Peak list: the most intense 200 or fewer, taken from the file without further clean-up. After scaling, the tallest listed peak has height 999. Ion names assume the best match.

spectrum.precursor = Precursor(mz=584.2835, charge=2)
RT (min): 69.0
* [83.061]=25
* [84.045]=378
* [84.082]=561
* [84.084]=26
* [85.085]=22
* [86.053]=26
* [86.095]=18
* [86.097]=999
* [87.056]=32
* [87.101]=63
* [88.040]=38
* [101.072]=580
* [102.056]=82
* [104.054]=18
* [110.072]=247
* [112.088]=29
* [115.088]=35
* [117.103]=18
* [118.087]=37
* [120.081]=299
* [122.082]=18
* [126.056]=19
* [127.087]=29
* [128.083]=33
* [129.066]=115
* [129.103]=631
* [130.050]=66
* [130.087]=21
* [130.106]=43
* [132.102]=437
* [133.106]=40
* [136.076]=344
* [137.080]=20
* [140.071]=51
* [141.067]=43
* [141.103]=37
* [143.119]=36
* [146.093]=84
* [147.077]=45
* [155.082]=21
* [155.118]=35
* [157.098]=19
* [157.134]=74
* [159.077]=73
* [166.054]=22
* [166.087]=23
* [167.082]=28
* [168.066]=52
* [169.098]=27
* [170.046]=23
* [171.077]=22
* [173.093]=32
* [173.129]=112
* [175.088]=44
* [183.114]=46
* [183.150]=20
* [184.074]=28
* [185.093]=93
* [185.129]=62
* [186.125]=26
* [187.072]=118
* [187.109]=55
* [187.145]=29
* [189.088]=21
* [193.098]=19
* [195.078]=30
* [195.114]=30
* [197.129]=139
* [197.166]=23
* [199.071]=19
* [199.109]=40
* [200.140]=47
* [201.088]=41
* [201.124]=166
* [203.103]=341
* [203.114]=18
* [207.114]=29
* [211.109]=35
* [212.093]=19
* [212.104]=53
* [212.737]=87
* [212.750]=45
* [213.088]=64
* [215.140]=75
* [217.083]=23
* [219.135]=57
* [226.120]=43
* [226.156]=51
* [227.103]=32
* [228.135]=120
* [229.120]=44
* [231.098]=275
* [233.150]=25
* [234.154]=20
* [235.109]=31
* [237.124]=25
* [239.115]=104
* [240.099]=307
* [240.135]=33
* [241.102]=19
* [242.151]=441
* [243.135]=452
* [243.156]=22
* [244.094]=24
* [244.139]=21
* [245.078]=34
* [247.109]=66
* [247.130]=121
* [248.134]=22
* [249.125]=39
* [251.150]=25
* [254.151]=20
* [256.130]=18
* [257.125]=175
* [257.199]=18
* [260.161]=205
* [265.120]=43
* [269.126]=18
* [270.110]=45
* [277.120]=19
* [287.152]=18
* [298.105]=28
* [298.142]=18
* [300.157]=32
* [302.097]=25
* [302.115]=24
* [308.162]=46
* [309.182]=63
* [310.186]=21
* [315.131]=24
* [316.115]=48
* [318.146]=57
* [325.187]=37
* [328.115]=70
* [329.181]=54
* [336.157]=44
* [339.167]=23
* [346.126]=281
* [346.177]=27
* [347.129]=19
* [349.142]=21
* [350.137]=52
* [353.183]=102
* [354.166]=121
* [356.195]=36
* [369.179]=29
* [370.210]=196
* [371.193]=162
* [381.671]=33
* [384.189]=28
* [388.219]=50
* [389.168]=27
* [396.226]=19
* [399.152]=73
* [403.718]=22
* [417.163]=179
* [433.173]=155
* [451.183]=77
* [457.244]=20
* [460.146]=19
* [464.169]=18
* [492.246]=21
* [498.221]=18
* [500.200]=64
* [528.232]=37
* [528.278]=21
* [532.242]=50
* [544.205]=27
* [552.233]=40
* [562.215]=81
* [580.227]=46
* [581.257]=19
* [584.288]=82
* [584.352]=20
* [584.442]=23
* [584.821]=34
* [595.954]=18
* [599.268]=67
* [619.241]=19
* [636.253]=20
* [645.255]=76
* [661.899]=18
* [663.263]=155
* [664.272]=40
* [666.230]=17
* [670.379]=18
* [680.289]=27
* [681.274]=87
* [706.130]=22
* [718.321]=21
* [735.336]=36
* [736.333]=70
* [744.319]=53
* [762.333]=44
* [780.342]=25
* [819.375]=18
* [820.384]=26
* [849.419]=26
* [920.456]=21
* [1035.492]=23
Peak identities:
132.102 y(1)
260.161 y(2)
388.219 y(3)
231.098 b(2)
346.126 b(3)
417.163 b(4)
580.227 b(5)
681.274 b(6)
780.342 b(7)
242.151 y(2)-H2O
243.135 y(2)-NH3
370.210 y(3)-H2O
371.193 y(3)-NH3
213.088 b(2)-H2O
328.115 b(3)-H2O
399.152 b(4)-H2O
562.215 b(5)-H2O
663.263 b(6)-H2O
762.333 b(7)-H2O
203.103 a(2)
389.168 a(4)
552.233 a(5)
298.105 internal-EDA-H2O
316.115 internal-EDA
318.146 internal-AYT-H2O
329.181 internal-TVQ
336.157 internal-AYT
350.137 internal-DAY
356.195 internal-VQQ
451.183 internal-DAYT
457.244 internal-TVQQ
492.246 internal-YTVQ
84.045 Imm-E-H2O
86.097 Imm-L/I
88.040 Imm-D
101.072 Imm-Q
102.056 Imm-E
136.076 Imm-Y
87.101 Imm-L/I iso1
133.106 y(1) iso1
137.080 Imm-Y iso1
243.156 y(2)-H2O iso1
244.139 y(2)-NH3 iso1
347.129 b(3) iso1
664.272 b(6)-H2O iso1
Peptide matches:
1. TEDAYTVQQL: 99%
PTMs: none | Precursor error: +5.9 ppm | Backbone bonds with an ion: 8 of 9 | Observed mass: 1166.552 Da

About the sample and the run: Sample from Homo sapiens. Sample details: strain: HAP1; material: cultured cells; extract: HLA class I immunopeptides (W6/32 immunoprecipitation). Enzyme field: none; sample not digested. Spectra were acquired by HCD fragmentation; the instrument was Q Exactive HF.